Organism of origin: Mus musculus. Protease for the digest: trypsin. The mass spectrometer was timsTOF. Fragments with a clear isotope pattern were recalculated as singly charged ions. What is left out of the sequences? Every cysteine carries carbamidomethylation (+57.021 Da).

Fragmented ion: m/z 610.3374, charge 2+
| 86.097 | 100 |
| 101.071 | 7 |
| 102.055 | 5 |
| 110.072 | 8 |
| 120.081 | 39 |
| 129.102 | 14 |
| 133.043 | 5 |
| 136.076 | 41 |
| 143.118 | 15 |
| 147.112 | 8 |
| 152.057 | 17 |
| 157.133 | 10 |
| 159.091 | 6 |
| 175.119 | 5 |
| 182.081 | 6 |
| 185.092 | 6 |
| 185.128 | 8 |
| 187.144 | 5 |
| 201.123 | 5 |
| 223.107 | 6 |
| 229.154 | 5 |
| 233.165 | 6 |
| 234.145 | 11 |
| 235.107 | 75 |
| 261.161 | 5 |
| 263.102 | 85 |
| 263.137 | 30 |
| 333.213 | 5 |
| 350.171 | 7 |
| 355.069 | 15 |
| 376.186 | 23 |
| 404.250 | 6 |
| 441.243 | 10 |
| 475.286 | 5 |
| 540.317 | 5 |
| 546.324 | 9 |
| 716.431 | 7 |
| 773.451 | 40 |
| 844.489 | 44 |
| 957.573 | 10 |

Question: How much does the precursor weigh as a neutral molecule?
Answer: The value is 1218.660 Da, the product of (m/z − 1.00728) and 2.

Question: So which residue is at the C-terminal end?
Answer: Lysine [K].

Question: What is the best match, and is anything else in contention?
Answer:
#1 DFLAGGIAAAVSK [0.99]

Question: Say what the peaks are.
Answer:
ion	m/z
L/I immonium	86.10
b2	263.10
a2	235.11
y10	844.49
y9	773.45
F immonium	120.08
b3	376.19
y1-H2O	129.10
y2	234.15
int. LA-CO	157.13
y11	957.57
y6	546.32
int. LA	185.13
y1	147.11
y8	716.43
y4	404.25
int. FL-CO	233.17
int. FL	261.16
y3	333.21
y5	475.29

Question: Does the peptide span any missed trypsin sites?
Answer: The peptide contains none.

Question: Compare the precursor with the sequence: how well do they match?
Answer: Compared with the calculated m/z (610.3377), the error amounts to -0.5 ppm.